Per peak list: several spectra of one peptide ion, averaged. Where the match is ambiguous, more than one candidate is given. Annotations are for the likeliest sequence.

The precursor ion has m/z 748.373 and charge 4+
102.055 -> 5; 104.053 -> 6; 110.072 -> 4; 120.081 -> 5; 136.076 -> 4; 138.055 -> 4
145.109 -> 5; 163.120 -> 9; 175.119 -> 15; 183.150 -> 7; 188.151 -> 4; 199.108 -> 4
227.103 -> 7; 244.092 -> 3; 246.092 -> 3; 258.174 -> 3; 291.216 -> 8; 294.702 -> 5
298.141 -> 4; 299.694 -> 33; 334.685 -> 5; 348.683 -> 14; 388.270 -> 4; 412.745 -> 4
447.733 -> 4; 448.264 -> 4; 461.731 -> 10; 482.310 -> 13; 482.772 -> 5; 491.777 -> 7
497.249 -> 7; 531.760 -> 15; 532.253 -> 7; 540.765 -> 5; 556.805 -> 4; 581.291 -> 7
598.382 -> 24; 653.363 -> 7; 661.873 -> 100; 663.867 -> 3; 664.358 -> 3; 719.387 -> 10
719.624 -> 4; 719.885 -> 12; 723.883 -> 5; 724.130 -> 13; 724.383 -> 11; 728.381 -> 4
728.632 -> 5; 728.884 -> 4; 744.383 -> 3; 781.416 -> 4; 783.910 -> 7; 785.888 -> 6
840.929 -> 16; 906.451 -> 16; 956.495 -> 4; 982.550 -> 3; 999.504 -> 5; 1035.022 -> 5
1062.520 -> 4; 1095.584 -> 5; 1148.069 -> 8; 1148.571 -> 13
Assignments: 102.055: imm. E; 104.053: imm. M; 145.109: cleaved tag; 175.119: y1; 199.108: internal PE-CO; 227.103: internal PE; 244.092: internal NE; 246.092: internal MN; 258.174: b3^2; 298.141: internal PEA; 299.694: b4-H3PO4^2; 348.683: b4^2; 412.745: b6-H3PO4^2; 448.264: b7-H3PO4^2; 461.731: b6^2; 482.310: y4; 491.777: b8-H3PO4^2; 497.249: b7^2; 531.760: b8-H2O^2; 532.253: b8-NH3^2; 540.765: b8^2; 556.805: y9^2; 581.291: b9-H2O^2; 598.382: b4-H3PO4; 653.363: y11-NH3^2; 661.873: y11^2; 719.387: y12^2; 719.885: y12^2 isotope; 723.883: precursor-H3PO4^4; 724.130: precursor-H3PO4^4 isotope; 724.383: precursor-H3PO4^4 2nd isotope; 728.381: b12-H3PO4^2; 728.884: b12-H3PO4^2 isotope; 781.416: y6-NH3; 783.910: y13^2; 785.888: b13-H3PO4^2; 840.929: y14^2; 906.451: y15^2; 982.550: b8-H3PO4; 999.504: y17^2; 1035.022: y18^2; 1062.520: b8-H2O; 1095.584: y9-NH3; 1148.069: y20^2; 1148.571: y20^2 isotope
Peptide call: (+144.10)-TLRT(+79.97)PEASVMNEDPISNLC(+57.02)RPPLR
Chance of being right: 95%
Modifications: an iTRAQ 4-plex tag on the N-terminus, phosphorylation on T4 and carbamidomethylation on C19
Chemical formula: C120[13C]3H209N37[15N]O42PS2
Theoretical neutral mass: 2989.4637 Da
Share of listed intensity explained: 84%
Backbone bonds with an ion: 13 of 23
Protein: Torsin-1A-interacting protein 1 (Tor1aip1, Q921T2)

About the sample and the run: Organism: Mus musculus. The peptide ions were fragmented by HCD.